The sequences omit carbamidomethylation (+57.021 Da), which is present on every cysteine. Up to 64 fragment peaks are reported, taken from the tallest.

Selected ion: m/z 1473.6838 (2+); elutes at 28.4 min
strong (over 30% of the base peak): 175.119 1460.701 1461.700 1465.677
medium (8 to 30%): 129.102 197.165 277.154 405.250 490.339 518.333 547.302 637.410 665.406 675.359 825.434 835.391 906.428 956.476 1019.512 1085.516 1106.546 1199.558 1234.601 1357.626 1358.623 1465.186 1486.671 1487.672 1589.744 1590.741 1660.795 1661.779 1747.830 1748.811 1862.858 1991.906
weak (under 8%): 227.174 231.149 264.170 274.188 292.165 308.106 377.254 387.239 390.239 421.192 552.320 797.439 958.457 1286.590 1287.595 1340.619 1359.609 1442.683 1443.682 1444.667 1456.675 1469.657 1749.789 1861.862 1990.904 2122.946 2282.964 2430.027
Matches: {"KYLLFCMENSAEPEQSLACQCLVR": 0.99}
Modified residues: only the fixed ones | Chemical formula: C125H200N34O40S4 | Backbone bonds with an ion: 20 of 23 | Organism: Bos taurus | Measured neutral mass: 2945.353 Da | Order taken from the database: K1-Y2, P13-E14, C21-L22
Identified fragments: 175.12 (y_1); 274.19 (y_2); 547.30 (y_4); 675.36 (y_5); 835.39 (y_6); 906.43 (y_7); 1019.51 (y_8); 1106.55 (y_9); 1234.60 (y_10); 1460.70 (y_12); 1589.74 (y_13); 1861.86 (y_16); 1990.90 (y_17); 292.17 (b_2); 405.25 (b_3); 518.33 (b_4); 665.41 (b_5); 825.43 (b_6); 956.48 (b_7); 1085.52 (b_8); 1199.56 (b_9); 1286.59 (b_10); 1357.63 (b_11); 1486.67 (b_12); 1442.68 (y_12-H2O); 1443.68 (y_12-NH3); 387.24 (b_3-H2O); 1469.66 (b_12-NH3); 264.17 (a_2); 377.25 (a_3); 490.34 (a_4); 637.41 (a_5); 797.44 (a_6); 227.17 (internal LL); 277.15 (internal YL); 308.11 (internal FC); 390.24 (internal YLL); 421.19 (internal LFC); 1287.60 (b_10 iso1); 1358.62 (b_11 iso1); 1461.70 (y_12 iso1); 1487.67 (b_12 iso1); 1590.74 (y_13 iso1); 1862.86 (y_16 iso1); 1991.91 (y_17 iso1)

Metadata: The sample derives from Homo sapiens. Experimental condition: material: ancient tooth. Protease for the digest: trypsin. What were the spectra measured on? Orbitrap Exploris 480.